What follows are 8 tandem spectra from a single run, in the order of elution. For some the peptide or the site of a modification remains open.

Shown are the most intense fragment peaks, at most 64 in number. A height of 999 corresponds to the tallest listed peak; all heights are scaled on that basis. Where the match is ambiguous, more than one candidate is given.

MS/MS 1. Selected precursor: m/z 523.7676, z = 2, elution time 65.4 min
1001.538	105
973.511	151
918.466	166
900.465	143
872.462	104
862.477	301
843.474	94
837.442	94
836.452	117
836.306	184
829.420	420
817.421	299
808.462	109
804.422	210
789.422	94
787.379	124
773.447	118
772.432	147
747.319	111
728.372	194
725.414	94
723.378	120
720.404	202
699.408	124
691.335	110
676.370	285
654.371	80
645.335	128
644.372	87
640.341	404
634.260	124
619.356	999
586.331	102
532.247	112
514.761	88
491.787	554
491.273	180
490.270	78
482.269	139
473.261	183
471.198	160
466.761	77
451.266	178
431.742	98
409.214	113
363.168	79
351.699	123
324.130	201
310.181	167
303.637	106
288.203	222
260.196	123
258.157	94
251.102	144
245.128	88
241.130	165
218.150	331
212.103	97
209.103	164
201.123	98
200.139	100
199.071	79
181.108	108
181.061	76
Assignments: {"y5": 619.356, "y7": 817.421, "y2": 288.203, "y6": 720.404, "y3": 451.266, "y5(2+)": 310.181, "y8": 918.466, "y8-18": 900.465, "y6-18(2+)": 351.699, "y7(2+)": 409.214, "b3-18": 212.103, "precursor-18(2+)": 514.761}
Peptide call: GATD[-18.0106]TPAYLR
Assignment confidence: 85%
Other candidates: none close
Neutral mass: 1045.521 Da
Order not shown by the fragments: G1-A2, P6-A7, L9-R10

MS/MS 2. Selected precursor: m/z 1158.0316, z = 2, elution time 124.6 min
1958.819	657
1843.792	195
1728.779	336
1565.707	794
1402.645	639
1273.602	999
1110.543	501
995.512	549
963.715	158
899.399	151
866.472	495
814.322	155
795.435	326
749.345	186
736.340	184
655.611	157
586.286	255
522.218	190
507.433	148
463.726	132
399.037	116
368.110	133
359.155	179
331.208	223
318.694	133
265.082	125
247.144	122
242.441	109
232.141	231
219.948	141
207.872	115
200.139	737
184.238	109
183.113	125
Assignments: {"y11": 1273.602, "y13": 1565.707, "a2": 200.139, "y16": 1958.819, "y12": 1402.645, "y9": 995.512, "y10": 1110.543, "y8": 866.472, "y14": 1728.779, "y7": 795.435, "b5": 586.286, "y2": 232.141, "y3": 331.208, "y15": 1843.792, "internal KDDY": 522.218, "b6": 749.345, "internal KDD": 359.155}
Peptide call: NLKDDYYEYDEATYSLVGR picked at isotope +1
Assignment confidence: 99%
Other candidates: none close
Neutral mass: 2314.049 Da (M+1 peak)
Order not shown by the fragments: N1-K3, T13-L16, G18-R19

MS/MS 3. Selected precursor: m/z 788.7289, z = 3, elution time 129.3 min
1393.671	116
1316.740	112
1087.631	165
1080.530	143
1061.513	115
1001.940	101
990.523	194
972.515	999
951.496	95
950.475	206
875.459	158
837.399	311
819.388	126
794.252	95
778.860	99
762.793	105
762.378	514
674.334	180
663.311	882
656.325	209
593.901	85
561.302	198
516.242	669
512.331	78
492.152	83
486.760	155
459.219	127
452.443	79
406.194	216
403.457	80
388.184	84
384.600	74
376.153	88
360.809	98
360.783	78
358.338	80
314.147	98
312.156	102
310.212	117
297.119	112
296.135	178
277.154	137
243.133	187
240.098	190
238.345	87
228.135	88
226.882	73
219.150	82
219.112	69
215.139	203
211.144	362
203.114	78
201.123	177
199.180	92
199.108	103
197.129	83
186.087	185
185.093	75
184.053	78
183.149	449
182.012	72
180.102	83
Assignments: {"y10": 972.515, "y7": 663.311, "y6": 516.242, "y8": 762.378, "internal PL-28": 183.149, "internal PL": 211.144, "b7": 837.399, "internal YLE": 406.194, "b6-18": 656.325, "b8": 950.475, "internal TL": 215.139, "internal LE": 243.133, "internal QG": 186.087, "b6": 674.334, "y9": 875.459, "y10(2+)": 486.760, "internal LY": 277.154, "y5": 459.219, "b7-18": 819.388, "internal PLV": 310.212, "b9-18": 1061.513, "internal QGQ": 314.147, "y4": 388.184, "internal TL-18": 197.129}
Peptide call: KDDTTLYLEQGQPLVFGAN[-17.0265]GSK
Assignment confidence: 35%
Other candidates: none close
Neutral mass: 2363.165 Da

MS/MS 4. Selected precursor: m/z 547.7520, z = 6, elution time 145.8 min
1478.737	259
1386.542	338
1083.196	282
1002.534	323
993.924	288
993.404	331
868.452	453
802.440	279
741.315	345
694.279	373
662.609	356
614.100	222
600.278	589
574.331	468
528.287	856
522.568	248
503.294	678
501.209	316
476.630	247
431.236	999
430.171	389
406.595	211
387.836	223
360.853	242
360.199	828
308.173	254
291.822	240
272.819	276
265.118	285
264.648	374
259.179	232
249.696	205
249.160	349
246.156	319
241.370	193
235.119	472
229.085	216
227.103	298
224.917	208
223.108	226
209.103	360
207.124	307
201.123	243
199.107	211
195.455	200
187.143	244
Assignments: {"y4": 431.236, "y5": 528.287, "y3": 360.199, "b5": 600.278, "b3": 430.171, "y5(2+)": 264.648, "b17(3+)": 662.609, "b17(2+)": 993.404, "y2": 246.156, "b4": 501.209, "a2": 265.118, "internal HAV": 308.173}
Peptide call: YEHAVPAEEHHDHGNFDPHFWLSPANAR picked at isotope +1
Assignment confidence: 90%
Other candidates: none close
Neutral mass: 3280.468 Da (M+1 peak)
Order not shown by the fragments: Y1-H3, P6-D17, P18-S23, A27-R28

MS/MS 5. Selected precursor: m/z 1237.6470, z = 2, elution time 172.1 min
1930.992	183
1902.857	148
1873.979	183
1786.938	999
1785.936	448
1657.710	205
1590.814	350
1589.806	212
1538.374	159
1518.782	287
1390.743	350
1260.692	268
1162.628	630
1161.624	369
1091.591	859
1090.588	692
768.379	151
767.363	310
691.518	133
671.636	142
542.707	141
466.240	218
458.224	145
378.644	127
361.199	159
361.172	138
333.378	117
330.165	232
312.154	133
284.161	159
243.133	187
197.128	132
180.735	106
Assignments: {"y17 13C": 1786.938, "y10 13C": 1091.591, "y10": 1090.588, "y11 13C": 1162.628, "y17": 1785.936, "y11": 1161.624, "y15 13C": 1590.814, "y7": 767.363, "y14": 1518.782, "y12": 1260.692, "b3": 330.165, "y4": 466.240, "y15": 1589.806, "b2": 243.133, "internal SPV": 284.161, "y3-18": 361.199, "b3-18": 312.154}
Peptide call: LESLTGSPVAEEVAPLLATESFGR picked at isotope +1
Assignment confidence: 90%
Other candidates: none close
Neutral mass: 2473.279 Da (M+1 peak)
Order not shown by the fragments: L1-E2, L4-S7, P8-V9, P15-L17, A18-E20, S21-R24

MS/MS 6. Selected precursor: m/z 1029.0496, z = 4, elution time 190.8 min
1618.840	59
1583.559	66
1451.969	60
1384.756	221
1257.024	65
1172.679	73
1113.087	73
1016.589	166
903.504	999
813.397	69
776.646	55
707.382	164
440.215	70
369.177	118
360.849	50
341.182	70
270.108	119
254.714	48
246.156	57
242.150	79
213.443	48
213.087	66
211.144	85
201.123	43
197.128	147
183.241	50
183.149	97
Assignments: {"y8": 903.504, "y13": 1384.756, "y9": 1016.589, "y6": 707.382, "internal VP": 197.128, "internal PDG": 270.108, "internal PDGV": 369.177, "internal PI-28": 183.149, "internal PI": 211.144, "internal QL": 242.150, "y11": 1172.679, "internal PIDN": 440.215, "internal PD": 213.087, "y2": 246.156, "internal IS": 201.123}
Peptide call: GVPVISVQLWYDREISPIDNVLFSPDGVIPVYANLAR picked at isotope +1
Assignment confidence: 30%
Other candidates: GVPVISVQLWYDREISPIDN[+0.9840]VLFSPDGVIPVYANLAR 20%; GVPVISVQ[+0.9840]LWYDREISPIDNVLFSPDGVIPVYANLAR 5%
Either deamidation, or the instrument picked a heavier isotope.
Neutral mass: 4112.169 Da (M+1 peak)

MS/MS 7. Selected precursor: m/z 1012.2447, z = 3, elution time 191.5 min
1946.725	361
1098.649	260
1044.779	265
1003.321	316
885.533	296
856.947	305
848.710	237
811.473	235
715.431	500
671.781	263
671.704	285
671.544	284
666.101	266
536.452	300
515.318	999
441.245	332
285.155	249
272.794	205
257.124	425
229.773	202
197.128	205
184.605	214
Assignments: {"y5": 515.318, "y7": 715.431, "b4": 257.124, "b6": 441.245, "y9": 885.533, "y11": 1098.649, "internal VNA": 285.155, "b9": 811.473, "internal PV": 197.128}
Peptide call: GAGAALLKEPEKLSEIASAVVNAVSLPVTAK picked at isotope +1
Assignment confidence: 60%
Other candidates: none close
Neutral mass: 3033.712 Da (M+1 peak)

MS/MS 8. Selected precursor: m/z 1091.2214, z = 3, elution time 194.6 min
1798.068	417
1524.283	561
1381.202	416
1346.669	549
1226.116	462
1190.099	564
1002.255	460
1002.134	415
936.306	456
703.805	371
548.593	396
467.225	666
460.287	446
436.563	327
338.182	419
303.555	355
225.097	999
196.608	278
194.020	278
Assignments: {"b2": 225.097, "b4": 467.225, "y21(2+)": 1190.099, "y27(2+)": 1524.283, "y24(2+)": 1346.669, "y4": 460.287, "b3": 338.182}
Peptide call: SHIELLEAAYNHELAITQSINDLVDTALR with a sodium ion in place of a proton (+21.982 Da); the site is not settled
Assignment confidence: 40%
Other candidates: none close
Neutral mass: 3270.642 Da

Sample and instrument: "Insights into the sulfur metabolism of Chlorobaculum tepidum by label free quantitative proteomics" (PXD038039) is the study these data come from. The sample material stems from Chlorobaculum tepidum TLS. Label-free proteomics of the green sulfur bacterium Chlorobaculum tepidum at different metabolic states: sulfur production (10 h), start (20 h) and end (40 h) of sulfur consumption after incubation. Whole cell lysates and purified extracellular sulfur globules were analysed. Conditions of this sample: material: whole cell lysate; time: 20 hours post incubation. The digest was prepared with trypsin. Acquired with HCD fragmentation.